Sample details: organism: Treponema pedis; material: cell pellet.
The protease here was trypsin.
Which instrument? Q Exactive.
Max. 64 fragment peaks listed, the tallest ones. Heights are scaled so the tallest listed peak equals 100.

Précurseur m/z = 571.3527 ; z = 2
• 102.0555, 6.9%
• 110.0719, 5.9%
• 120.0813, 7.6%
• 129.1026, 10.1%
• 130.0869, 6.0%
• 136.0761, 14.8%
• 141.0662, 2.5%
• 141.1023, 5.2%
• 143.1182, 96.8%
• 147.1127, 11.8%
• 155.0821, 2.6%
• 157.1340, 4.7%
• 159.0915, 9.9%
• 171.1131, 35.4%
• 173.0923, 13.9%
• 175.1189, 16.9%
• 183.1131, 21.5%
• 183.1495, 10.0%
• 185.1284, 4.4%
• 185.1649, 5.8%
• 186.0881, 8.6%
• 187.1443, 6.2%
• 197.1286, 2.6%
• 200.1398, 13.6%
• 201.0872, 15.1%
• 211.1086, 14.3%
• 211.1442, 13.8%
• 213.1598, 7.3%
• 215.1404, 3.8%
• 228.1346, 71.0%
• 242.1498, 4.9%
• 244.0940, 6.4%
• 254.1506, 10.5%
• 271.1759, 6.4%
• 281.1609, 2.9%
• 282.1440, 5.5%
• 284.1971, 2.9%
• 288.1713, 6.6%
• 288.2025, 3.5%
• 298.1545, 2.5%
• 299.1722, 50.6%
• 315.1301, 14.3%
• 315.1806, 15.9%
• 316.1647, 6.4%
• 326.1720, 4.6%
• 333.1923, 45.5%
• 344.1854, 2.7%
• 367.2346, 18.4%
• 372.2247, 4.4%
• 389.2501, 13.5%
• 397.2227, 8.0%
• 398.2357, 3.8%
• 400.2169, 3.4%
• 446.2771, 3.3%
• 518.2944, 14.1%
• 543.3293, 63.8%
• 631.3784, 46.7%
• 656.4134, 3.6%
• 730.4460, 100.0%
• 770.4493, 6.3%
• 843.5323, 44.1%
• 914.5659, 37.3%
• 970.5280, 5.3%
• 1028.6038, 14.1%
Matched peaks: {"175.1189": "y1 +R", "288.2025": "y2 +L", "389.2501": "y3 +T", "518.2944": "y4 +E", "631.3784": "y5 +L", "730.4460": "y6 +V", "843.5323": "y7 +I", "914.5659": "y8 +A", "1028.6038": "y9 +N", "228.1346": "b2 +LN", "299.1722": "b3 +A", "372.2247": "y3-NH3", "211.1086": "b2-NH3", "281.1609": "b3-H2O", "282.1440": "b3-NH3", "200.1398": "a2", "271.1759": "a3", "157.1340": "int AI-CO", "185.1284": "int AI", "185.1649": "int IV-CO", "186.0881": "int NA", "187.1443": "int TL-CO", "197.1286": "int TL-H2O", "213.1598": "int IV", "215.1404": "int TL", "284.1971": "int AIV", "102.0555": "imm(E)"}
Best hit: LNAIVLETLR - 99%
Calculated monoisotopic mass: 1140.6867 Da | Precursor error: +3.7 ppm | Explained intensity: 50% | Cleavages seen: 9 of 9 | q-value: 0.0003 | Protein match: Endo-1,4-beta-xylanase (TPE_0521, S5ZKA9) | Position in protein: 58-67 | Measured neutral mass: 1140.691 Da
Probable co-eluting peptide: GIAENIPIWK (2+), giving y1 147.1127, b2 171.1131, b3 242.1498, y2 333.1923, y3 446.2771, y4 543.3293, y5 656.4134